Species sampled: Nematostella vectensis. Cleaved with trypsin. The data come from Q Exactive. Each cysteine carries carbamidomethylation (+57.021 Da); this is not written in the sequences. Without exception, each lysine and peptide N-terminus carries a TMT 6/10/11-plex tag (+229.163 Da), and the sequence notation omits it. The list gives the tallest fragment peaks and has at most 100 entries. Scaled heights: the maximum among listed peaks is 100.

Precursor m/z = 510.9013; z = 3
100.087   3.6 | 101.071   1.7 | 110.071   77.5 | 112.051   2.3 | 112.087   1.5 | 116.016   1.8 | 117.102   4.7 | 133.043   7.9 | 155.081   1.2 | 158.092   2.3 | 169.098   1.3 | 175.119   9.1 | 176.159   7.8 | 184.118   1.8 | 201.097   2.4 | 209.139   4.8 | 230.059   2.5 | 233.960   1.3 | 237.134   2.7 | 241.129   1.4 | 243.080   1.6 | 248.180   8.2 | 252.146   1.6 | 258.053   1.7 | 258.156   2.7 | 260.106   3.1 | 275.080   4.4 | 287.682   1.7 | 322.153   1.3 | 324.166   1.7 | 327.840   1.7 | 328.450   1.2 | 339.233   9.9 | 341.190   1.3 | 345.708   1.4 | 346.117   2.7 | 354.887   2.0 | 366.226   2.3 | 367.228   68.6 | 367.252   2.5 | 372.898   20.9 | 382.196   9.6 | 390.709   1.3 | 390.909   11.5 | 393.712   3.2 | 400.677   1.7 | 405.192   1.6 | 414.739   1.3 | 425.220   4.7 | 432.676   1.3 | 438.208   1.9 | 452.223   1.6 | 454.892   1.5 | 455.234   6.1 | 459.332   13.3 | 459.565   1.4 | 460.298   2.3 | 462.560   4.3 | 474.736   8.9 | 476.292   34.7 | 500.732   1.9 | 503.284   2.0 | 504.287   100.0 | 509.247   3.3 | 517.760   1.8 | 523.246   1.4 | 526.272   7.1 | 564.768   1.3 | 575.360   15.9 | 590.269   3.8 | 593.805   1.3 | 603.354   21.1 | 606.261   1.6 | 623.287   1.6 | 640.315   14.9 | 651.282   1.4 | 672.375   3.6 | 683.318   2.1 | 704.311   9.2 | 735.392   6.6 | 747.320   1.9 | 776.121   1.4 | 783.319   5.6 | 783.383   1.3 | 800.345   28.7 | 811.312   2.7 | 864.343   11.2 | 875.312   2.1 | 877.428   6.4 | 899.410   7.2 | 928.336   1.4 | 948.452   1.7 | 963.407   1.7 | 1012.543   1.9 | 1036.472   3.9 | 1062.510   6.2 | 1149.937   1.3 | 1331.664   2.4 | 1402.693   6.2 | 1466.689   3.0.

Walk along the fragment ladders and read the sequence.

The precursor, m/z 510.9013 with charge state 3+, has neutral mass 1529.682 Da.

Reading the y ions from the C-terminus, with water plus a proton (19.018) as the start:
y1 175.119: +156.101 = R
y2 322.153: +147.034 = M(+15.99)
y? 928.336: +606.183 = an unread stretch
From the last y ion to the whole peptide (MH+): 602.35 = an unread stretch

b ions: N-terminus first, starting mass one proton (1.007):
b1 367.228: +366.221 = H with the terminal +229.16
b2 504.287: +137.059 = H
b3 603.354: +99.067 = V
b5 877.428: +274.074 = a gap that fits C(+57.02) + N (order open)
b7 1062.510: +185.082 = a gap that fits A + N, or G + Q (order open)
Beyond the last b ion, up to the whole peptide (MH+, less water): 450.17 = an unread stretch

From b 1062.510, y 322.153 and the neutral mass: 147.03 = M(+15.99)

Partial sequence: HHV<274.074><185.082>M(+15.99)M(+15.99)R.

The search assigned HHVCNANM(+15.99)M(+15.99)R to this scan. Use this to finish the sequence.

- C(+57.02)N: calculated 274.074, observed 274.074
- AN: calculated 185.080, observed 185.082
The peptide's calculated mass is 1529.685 Da.

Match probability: 0.99
Marked peaks:
y1 175.119
y2 322.153
y7 928.336
b1 367.228
b1(2+) 184.118
b2 504.287
b3 603.354
b4(2+) 382.196
b5 877.428
b6(2+) 474.736
b7 1062.510
y1-17 158.092
y2-64 258.156
y3-64 405.192
y5-64 590.269
y6-64 704.311
y7-64 864.343
y8-64 963.407
b7-17(2+) 523.246
a1 339.233
a2 476.292
a3 575.360
int(HV-28) 209.139
int(HV) 237.134
int(VC) 260.106
int(CN) 275.080
int(CNA) 346.117
immonium H 110.071
immonium R-17 112.087
immonium C(cam) 133.043